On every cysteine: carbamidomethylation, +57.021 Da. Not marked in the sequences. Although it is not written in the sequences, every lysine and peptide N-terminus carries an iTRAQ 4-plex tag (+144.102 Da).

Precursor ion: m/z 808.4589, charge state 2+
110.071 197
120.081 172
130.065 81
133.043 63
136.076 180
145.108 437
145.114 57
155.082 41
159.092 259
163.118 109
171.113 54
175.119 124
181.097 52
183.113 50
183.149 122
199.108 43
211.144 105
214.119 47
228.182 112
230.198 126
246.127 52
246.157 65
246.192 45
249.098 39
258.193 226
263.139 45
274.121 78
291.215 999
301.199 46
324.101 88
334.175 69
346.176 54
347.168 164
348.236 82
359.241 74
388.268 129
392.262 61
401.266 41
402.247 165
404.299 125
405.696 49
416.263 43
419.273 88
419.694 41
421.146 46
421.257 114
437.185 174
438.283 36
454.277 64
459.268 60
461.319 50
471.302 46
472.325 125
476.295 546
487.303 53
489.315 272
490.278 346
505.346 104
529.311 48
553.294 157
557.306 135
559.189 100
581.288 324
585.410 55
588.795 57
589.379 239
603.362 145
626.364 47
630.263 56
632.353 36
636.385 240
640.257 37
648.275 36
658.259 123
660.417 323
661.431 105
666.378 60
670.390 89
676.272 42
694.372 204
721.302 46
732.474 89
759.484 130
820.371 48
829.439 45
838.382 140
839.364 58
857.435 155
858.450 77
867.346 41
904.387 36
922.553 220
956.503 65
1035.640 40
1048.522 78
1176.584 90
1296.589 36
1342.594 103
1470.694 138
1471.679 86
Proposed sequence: LYCIYVAIGQK, 0.99
Modifications: only the fixed ones; Chemical formula: C70[13C]6H122N16[15N]2O18S; Precursor error: -0.9 ppm; Intensity explained: 45%; Bonds covered: 10 of 10; Order taken from the database: none
Fragment assignments: 133.043 = C(cam) immonium | 136.076 = Y immonium | 145.108 = intact tag | 230.198 = a1+ | 258.193 = b1+ | 291.215 = y1+ | 334.175 = internal YVA | 401.266 = y2-H2O+ | 402.247 = y2-NH3+ | 419.273 = y2+ | 421.257 = b2+ | 437.185 = internal YCI | 459.268 = y3-NH3+ | 476.295 = y3+ | 553.294 = a3+ | 581.288 = b3+ | 589.379 = y4+ | 660.417 = y5+ | 666.378 = a4+ | 694.372 = b4+ | 759.484 = y6+ | 829.439 = a5+ | 857.435 = b5+ | 922.553 = y7+ | 956.503 = b6+ | 1035.640 = y8+

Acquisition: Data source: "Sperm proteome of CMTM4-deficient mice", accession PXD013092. The biological material was derived from Mus musculus. The sample: material: sperm; itraq mix: Cmtm4 knockout and wild type. The enzyme used for digestion was trypsin. What were the spectra measured on? Q Exactive.